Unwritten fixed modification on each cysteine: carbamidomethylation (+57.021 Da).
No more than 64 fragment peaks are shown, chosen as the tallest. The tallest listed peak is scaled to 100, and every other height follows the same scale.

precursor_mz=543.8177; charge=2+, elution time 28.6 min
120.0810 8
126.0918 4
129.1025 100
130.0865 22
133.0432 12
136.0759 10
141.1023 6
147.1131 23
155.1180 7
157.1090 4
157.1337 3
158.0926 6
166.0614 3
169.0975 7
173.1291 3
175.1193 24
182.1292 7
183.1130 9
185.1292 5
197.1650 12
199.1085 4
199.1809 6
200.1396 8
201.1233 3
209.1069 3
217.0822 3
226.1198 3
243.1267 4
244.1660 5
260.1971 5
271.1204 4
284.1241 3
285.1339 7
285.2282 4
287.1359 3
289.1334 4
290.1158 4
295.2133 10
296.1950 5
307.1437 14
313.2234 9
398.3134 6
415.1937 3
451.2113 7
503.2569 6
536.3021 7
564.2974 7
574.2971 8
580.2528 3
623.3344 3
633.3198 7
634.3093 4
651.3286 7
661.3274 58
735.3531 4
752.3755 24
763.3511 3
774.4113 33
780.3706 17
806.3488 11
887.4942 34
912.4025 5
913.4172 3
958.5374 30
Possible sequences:
1. KALISAAQER, probability 99%
Cleavages seen: 7 of 9 | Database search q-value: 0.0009 | Measured neutral mass: 1085.621 Da | Residues the ladder does not order: A7-E9
Identified fragments:
ion	m/z
y1-H2O	157.1090
y1-NH3	158.0926
y1	175.1193
b2-H2O	182.1292
b2-NH3	183.1130
b2	200.1396
a3	285.2282
y2-NH3	287.1359
b3-H2O	295.2133
b3-NH3	296.1950
b3	313.2234
y3-NH3	415.1937
y4	503.2569
y5	574.2971
y6	661.3274
y7	774.4113
y8	887.4942
y9	958.5374

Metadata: Digestion protease: trypsin. Fragmentation: HCD; instrument: Q Exactive.